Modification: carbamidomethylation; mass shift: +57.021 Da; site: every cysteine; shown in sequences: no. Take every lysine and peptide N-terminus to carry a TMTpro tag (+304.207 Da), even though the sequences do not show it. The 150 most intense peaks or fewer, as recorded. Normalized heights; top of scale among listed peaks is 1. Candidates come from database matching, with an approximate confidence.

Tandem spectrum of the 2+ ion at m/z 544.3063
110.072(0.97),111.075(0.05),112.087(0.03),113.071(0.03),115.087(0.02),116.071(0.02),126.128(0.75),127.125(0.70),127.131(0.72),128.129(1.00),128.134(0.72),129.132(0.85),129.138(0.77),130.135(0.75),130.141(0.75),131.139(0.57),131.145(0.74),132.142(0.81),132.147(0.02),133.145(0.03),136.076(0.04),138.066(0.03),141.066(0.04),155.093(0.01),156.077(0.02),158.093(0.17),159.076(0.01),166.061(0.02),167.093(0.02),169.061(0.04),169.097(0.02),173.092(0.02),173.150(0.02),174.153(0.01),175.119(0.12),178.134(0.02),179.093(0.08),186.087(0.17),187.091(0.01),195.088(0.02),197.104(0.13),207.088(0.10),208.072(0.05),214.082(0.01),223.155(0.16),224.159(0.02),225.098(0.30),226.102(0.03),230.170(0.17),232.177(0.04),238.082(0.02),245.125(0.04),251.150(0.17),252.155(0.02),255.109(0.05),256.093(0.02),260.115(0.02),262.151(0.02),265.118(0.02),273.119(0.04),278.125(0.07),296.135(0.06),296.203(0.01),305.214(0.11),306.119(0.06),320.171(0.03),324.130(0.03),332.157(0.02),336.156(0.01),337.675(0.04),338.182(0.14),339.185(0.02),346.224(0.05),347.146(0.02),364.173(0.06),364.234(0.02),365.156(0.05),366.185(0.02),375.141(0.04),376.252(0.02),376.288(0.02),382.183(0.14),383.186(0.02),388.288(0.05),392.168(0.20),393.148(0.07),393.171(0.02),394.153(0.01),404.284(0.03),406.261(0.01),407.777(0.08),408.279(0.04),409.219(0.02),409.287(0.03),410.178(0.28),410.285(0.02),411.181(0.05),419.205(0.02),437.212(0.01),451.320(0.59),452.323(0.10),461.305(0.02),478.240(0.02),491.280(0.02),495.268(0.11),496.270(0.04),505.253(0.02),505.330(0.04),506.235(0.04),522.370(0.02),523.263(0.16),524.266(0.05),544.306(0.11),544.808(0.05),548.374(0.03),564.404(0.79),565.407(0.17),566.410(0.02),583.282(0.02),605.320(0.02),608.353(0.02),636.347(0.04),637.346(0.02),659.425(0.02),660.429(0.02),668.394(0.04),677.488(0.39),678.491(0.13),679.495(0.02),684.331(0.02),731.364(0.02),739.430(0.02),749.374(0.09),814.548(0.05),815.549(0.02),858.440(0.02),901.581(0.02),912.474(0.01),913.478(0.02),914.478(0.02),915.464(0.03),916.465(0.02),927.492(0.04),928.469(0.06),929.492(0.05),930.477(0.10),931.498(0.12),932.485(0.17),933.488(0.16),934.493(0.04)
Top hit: VTYASSR (confidence 90%)
Modified residues: only the fixed ones; Theoretical neutral mass: 1086.5994 Da; Precursor mass error: -1.3 ppm; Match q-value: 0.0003; Residues whose order the peaks leave open: none
Peak identities: imm R-NH3 = 112.087, reporter ion = 126.128, reporter ion = 127.125, reporter ion = 127.131, reporter ion = 128.129, reporter ion = 128.134, reporter ion = 129.132, reporter ion = 129.138, reporter ion = 130.135, reporter ion = 130.141, reporter ion = 131.139, reporter ion = 131.145, reporter ion = 132.142, reporter ion = 132.147, reporter ion = 133.145, imm Y = 136.076, y1-NH3 = 158.093, y1 = 175.119, y2-NH3 = 245.125, y2 = 262.151, whole tag = 305.214, y3-NH3 = 332.157, a1 = 376.288, b1 = 404.284, b2 = 505.330, parent 2+ = 544.306, parent 2+ M+1 = 544.808, y5 = 583.282, b3 = 668.394, y6 = 684.331, b4 = 739.430

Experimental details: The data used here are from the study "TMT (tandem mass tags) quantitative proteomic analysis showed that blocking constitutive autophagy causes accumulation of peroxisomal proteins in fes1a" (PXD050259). Species sampled: Arabidopsis thaliana. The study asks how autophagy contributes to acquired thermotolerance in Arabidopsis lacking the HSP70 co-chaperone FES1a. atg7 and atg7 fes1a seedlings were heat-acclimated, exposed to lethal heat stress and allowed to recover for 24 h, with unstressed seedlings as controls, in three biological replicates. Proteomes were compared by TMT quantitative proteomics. Conditions of this sample: material: seedlings; medium: MS solid medium. Proteins were digested with trypsin. Recorded with HCD fragmentation (instrument: Q Exactive HF).